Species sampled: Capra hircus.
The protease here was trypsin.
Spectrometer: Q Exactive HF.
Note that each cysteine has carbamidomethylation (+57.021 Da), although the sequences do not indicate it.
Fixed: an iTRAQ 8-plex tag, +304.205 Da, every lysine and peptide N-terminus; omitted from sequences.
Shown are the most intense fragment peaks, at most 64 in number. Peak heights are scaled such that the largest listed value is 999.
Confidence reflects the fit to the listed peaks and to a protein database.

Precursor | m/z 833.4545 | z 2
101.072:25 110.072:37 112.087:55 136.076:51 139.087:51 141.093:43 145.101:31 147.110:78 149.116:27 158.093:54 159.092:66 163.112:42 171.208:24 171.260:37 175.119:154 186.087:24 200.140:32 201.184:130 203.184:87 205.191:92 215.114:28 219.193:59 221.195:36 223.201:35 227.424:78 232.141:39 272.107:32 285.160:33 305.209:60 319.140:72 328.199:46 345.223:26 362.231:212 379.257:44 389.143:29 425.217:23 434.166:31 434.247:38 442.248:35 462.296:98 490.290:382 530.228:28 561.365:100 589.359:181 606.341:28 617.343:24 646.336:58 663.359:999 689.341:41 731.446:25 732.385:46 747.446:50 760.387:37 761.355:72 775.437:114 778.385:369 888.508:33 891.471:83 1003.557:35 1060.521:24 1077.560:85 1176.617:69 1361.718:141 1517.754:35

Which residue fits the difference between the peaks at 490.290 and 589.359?
The residue mass of valine (V) is 99.068, which matches the gap of 99.069.

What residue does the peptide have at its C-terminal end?
Arginine (R).

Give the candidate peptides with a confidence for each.
GQVWIN(+0.98)GFNLGR
Conf.: 99%

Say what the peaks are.
y1 (175.119), y2 (232.141), y3 (345.223), y5 (606.341), y6 (663.359), y7 (778.385), y8 (891.471), y9 (1077.560), y10 (1176.617), b1 (362.231), b2 (490.290), b3 (589.359), b4 (775.437), b5 (888.508), b6 (1003.557), y1-NH3 (158.093), y2-NH3 (215.114), y3-NH3 (328.199), y4-NH3 (442.248), y6-NH3 (646.336), y7-NH3 (761.355), y9-NH3 (1060.521), a2 (462.296), a3 (561.365), a4 (747.446), int. GFN (319.140), int. N(+0.98)GFN (434.166), imm(Q) (101.072), imm(R-NH3) (112.087), imm(W) (159.092)

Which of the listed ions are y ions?
y1, y2, y3, y5, y6, y7, y8, y9 and y10.

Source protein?
Galactosidase beta 1 like (GLB1L, A0A452FB33), residues 563 to 574 (shared; other genes: 4).